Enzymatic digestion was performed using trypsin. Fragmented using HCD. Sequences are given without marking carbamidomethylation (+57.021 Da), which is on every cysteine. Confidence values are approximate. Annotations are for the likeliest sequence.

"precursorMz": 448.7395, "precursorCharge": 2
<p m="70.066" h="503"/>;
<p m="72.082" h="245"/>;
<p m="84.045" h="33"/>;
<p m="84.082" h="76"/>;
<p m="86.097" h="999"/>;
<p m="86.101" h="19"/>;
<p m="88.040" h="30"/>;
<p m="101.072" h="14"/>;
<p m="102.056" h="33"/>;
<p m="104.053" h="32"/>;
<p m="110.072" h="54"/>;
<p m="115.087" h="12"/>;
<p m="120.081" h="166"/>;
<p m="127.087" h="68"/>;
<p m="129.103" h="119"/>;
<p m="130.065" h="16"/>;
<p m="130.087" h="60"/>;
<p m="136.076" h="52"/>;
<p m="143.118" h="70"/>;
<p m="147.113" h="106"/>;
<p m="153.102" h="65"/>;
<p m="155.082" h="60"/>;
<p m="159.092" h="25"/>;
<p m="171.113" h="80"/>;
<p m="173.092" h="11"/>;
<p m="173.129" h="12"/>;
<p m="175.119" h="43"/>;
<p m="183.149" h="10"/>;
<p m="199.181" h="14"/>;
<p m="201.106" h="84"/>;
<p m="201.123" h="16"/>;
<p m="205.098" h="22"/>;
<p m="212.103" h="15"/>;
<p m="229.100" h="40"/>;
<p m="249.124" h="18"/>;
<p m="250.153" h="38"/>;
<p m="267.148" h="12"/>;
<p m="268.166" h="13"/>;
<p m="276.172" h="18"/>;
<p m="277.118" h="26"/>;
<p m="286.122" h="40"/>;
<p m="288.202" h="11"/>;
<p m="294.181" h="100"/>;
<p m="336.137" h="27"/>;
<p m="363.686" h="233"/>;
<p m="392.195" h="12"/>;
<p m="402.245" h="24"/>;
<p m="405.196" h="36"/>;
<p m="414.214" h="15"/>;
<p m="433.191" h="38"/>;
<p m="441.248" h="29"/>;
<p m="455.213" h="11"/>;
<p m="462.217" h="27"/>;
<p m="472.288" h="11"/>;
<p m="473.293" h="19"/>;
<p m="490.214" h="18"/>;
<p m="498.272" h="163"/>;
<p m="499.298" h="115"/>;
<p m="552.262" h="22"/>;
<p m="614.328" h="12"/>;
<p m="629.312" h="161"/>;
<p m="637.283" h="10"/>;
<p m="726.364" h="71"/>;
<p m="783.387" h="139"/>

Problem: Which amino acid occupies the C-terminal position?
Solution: Lysine (K)

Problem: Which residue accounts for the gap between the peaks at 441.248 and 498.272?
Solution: The distance between the peaks is 57.024, which fits the residue mass of glycine (G), 57.021.

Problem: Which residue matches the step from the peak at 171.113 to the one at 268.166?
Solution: The interval measures 97.053 and matches proline (P), residue mass 97.053.

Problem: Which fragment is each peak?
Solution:
147.113: y1 +K
294.181: y2 +F
441.248: y3 +F
498.272: y4 +G
629.312: y5 +M
726.364: y6 +P
363.686: y6^2+
783.387: y7 +G
392.195: y7^2+
171.113: b2 +LG
268.166: b3 +P
129.103: y1-H2O
130.087: y1-NH3
276.172: y2-H2O
153.102: b2-H2O
250.153: b3-H2O
143.118: a2
127.087: GP-CO internal
155.082: GP internal
201.106: PM-CO internal
205.098: GF internal
229.100: PM internal
286.122: GPM internal
336.137: MGF internal
433.191: PMGF internal
70.066: Imm-P
84.082: Imm-K-NH3
86.097: Imm-L/I
104.053: Imm-M
120.081: Imm-F

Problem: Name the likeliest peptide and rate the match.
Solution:
1) LGPMGFFK - confident